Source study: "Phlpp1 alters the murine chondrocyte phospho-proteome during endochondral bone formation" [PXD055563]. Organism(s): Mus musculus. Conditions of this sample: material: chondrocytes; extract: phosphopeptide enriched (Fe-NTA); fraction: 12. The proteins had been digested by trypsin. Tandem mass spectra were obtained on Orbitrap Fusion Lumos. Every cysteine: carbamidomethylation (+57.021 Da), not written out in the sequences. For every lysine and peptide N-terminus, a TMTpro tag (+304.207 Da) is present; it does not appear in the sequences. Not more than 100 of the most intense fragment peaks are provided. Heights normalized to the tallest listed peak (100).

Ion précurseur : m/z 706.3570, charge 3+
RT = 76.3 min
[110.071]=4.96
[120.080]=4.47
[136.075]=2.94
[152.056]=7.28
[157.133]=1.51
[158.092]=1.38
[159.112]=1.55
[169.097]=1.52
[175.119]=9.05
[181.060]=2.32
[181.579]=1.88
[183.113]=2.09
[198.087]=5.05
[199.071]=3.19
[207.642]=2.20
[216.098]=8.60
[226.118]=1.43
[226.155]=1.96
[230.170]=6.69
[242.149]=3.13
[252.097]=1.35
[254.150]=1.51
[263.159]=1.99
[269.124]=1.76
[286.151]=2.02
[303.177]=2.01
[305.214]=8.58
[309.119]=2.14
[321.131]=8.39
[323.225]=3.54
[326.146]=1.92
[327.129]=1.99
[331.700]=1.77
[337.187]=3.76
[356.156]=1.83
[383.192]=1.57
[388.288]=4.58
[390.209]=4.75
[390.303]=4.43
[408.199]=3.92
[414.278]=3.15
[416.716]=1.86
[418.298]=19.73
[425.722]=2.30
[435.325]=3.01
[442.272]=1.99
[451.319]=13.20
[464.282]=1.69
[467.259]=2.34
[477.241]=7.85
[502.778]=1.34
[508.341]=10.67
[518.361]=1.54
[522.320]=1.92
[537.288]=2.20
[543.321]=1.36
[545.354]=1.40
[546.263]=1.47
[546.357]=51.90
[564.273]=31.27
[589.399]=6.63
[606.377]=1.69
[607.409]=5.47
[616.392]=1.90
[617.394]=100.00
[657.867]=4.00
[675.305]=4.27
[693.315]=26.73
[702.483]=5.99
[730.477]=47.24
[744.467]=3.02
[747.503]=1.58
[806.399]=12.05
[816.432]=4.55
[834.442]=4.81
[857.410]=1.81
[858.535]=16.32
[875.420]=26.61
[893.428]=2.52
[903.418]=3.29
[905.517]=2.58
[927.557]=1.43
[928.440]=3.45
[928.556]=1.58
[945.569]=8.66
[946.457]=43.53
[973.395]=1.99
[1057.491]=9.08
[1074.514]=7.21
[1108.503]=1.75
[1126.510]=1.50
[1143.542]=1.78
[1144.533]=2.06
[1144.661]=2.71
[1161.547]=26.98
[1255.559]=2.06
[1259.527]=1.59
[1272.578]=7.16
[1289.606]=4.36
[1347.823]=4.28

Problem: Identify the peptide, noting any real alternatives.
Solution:
- LQALQSQAS[Phospho]LESSSQR | 99%

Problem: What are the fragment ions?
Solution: b3 (617.394); b2 (546.357); b4 (730.477); y9-H3PO4 (946.457); y5 (564.273); y11-H3PO4 (1161.547); y6 (693.315); y8-H3PO4 (875.420); b1 (418.298); b5 (858.535); y7 (806.399); y1 (175.119); b6 (945.569); internal-QS (216.098); whole tag (305.214); y4 (477.241); y10-H3PO4 (1074.514); a3 (589.399); a4 (702.483); internal-QS-H2O (198.087); y3 (390.209); a1 (390.303); y12-H3PO4 (1289.606); y6-H2O (675.305); internal-LQ (242.149); b8 (1144.661); y2-NH3 (286.151); y2 (303.177); y8 (973.395); y11 (1259.527); b6-H2O isotope (928.556); a2 (518.361); y5-H2O (546.263); b6-H2O (927.557); y1-NH3 (158.092)

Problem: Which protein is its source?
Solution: Glutamine and serine-rich protein 1 (Qser1, A0A338P6K9), residues 624 to 639.

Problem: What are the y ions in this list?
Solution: y1, y2, y3, y4, y5, y6, y7, y8 and y11.

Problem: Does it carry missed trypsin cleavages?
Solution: No missed cleavages.

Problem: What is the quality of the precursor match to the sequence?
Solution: Calc. m/z 706.3568, error +0.3 ppm.